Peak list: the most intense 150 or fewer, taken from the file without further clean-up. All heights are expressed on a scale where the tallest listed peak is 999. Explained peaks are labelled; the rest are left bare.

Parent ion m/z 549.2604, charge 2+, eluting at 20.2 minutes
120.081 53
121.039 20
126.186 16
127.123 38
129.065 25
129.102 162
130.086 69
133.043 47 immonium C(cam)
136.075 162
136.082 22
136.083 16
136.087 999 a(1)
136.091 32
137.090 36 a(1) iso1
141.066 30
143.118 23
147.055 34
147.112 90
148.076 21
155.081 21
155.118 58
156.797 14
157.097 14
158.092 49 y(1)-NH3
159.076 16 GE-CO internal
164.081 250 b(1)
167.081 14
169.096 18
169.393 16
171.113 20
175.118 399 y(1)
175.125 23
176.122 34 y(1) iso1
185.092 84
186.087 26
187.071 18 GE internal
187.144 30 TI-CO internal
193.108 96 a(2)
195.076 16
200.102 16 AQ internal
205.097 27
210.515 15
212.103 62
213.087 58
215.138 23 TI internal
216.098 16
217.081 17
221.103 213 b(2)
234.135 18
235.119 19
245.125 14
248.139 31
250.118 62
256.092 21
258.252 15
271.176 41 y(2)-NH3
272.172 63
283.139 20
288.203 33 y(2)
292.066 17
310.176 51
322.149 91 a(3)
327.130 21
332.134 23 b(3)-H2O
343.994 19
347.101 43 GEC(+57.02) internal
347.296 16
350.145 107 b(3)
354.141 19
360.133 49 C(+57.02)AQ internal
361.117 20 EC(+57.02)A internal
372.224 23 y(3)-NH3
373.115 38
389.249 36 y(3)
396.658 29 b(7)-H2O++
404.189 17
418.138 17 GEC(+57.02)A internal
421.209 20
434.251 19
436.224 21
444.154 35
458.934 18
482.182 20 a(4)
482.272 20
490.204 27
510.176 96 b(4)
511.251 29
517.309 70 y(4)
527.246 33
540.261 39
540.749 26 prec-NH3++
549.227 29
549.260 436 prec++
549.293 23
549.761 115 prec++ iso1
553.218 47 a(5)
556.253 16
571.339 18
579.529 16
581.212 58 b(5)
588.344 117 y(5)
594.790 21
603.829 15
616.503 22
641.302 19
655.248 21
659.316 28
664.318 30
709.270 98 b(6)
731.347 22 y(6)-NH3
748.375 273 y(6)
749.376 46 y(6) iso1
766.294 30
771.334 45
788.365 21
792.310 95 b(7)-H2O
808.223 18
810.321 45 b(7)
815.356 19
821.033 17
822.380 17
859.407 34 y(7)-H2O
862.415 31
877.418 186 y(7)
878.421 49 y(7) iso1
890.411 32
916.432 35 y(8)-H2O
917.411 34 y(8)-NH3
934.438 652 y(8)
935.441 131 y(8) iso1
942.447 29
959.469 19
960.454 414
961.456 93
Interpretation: (+26.02)-HGEC(+57.02)AQTIR (confidence 80%) / none of these (confidence 20%)

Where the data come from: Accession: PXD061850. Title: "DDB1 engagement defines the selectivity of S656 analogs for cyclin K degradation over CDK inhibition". Sample from Homo sapiens. The study characterises S656, a molecular glue degrader that drives CRL4-dependent degradation of cyclin K, found in a phenotypic screen of primary acute myeloid leukemia specimens. Whole-proteome mass spectrometry compared OCI-AML5 cells treated for 5 hours with 8 µM S656 or DMSO vehicle in biological triplicate. Conditions of this sample: strain: OCI-AML5; material: cells. The protease here was trypsin. Run on Q Exactive HF, fragmented with HCD.